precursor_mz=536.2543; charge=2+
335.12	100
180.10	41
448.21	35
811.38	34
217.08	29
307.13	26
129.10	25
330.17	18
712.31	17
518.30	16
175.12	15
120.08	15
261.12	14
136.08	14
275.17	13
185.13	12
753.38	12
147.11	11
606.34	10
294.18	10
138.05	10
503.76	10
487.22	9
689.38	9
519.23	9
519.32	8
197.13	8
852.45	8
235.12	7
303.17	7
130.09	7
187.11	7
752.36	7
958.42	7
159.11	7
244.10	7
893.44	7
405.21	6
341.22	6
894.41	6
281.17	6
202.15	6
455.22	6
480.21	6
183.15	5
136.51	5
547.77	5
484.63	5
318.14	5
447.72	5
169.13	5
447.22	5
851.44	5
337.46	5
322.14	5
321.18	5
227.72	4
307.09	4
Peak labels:
147.11 → y1
294.18 → y2
712.31 → y6
811.38 → y7
958.42 → y8
261.12 → b2
447.22 → b4
129.10 → y1-H2O
130.09 → y1-NH3
405.21 → y3-H2O
197.13 → b2-CH4SO
120.08 → imm F
ID: LM[Oxidation]VSSDEFK (0.99)
Molecular formula: C46H74N10O17S
Share of listed intensity explained: 22%
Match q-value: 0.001
Protein match: DNA-directed RNA polymerase subunit beta (rpc-2, Q27492)
Protein's organism: Caenorhabditis elegans
Neutral mass: 1070.494 Da

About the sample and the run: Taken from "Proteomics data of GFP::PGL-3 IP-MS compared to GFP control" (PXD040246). Organism(s): Caenorhabditis elegans. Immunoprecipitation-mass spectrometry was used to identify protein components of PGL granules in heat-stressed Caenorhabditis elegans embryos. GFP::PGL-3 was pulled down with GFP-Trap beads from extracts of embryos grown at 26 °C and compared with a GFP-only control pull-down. Recorded for this sample: material: embryos; treatment: heat stress (26 °C); extract: GFP-Trap immunoprecipitation. enzyme=trypsin. Fragmentation by HCD; spectra measured on Orbitrap Exploris 480.